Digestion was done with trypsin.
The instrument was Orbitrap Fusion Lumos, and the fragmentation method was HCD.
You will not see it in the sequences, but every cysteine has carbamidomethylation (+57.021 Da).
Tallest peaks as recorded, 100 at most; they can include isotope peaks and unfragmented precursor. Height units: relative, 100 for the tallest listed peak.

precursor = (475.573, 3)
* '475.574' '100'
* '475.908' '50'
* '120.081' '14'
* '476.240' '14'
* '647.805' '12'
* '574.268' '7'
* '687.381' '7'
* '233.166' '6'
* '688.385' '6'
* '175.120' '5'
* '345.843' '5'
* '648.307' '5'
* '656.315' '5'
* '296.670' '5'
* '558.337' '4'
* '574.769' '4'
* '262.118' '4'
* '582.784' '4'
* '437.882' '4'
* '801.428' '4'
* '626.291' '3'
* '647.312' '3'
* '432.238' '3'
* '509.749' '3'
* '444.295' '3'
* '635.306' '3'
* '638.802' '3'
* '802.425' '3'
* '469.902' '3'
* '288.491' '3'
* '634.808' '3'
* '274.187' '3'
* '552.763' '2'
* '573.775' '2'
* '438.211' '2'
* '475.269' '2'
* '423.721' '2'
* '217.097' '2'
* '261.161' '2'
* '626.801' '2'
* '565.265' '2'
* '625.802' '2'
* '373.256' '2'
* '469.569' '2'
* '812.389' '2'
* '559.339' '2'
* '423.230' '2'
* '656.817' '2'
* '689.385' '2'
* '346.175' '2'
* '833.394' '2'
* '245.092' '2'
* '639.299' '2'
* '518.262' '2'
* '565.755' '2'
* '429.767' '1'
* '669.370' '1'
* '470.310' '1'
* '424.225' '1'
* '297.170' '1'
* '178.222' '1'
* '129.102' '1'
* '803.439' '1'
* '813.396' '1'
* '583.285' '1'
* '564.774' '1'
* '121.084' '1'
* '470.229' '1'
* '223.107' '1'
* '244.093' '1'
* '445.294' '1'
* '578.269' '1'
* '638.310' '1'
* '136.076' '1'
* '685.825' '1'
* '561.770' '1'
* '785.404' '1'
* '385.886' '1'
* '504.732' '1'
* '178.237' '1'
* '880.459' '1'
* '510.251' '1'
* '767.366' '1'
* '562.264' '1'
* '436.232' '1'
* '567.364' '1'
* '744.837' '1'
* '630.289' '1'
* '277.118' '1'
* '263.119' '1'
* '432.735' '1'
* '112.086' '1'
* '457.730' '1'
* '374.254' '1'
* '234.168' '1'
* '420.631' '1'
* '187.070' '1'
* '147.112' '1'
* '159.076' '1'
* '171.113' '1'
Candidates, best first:
  LFEGDRDRFNR: 0.99
Share of listed intensity explained: 73% | Bonds covered: 7 of 10 | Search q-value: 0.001 | Precursor neutral mass: 1423.697 Da | Order not fixed by the main ion series: G4-D5, R6-D7, F9-N10
Peak assignments: Imm-R-NH3 at 112.086, Imm-F at 120.081, Imm-F M+1 at 121.084, internal EG-CO at 159.076, y1 at 175.120, internal EG at 187.070, a2 at 233.166, a2 M+1 at 234.168, b2 at 261.161, internal FN at 262.118, internal FN M+1 at 263.119, internal FE at 277.118, y4²⁺ at 296.670, y4²⁺ M+1 at 297.170, y8³⁺ at 345.843, y8³⁺ M+1 at 346.175, y6-H2O²⁺ at 423.230, y6-NH3²⁺ at 423.721, y6-NH3²⁺ M+1 at 424.225, y6²⁺ at 432.238, y6²⁺ M+1 at 432.735, y3 at 436.232, y10³⁺ at 437.882, precursor-H2O³⁺ at 469.569, precursor-NH3³⁺ at 469.902, precursor³⁺ at 475.574, precursor³⁺ M+1 at 475.908, precursor³⁺ M+2 at 476.240, y8-NH3²⁺ at 509.749, y8-NH3²⁺ M+1 at 510.251, y8²⁺ at 518.262, y9-H2O²⁺ at 573.775, y9-NH3²⁺ at 574.268, y9-NH3²⁺ M+1 at 574.769, y9²⁺ at 582.784, y9²⁺ M+1 at 583.285, b10²⁺ at 625.802, y10-H2O²⁺ at 647.312, y10-NH3²⁺ at 647.805, y10-NH3²⁺ M+1 at 648.307, y10²⁺ at 656.315, y10²⁺ M+1 at 656.817, b7 at 833.394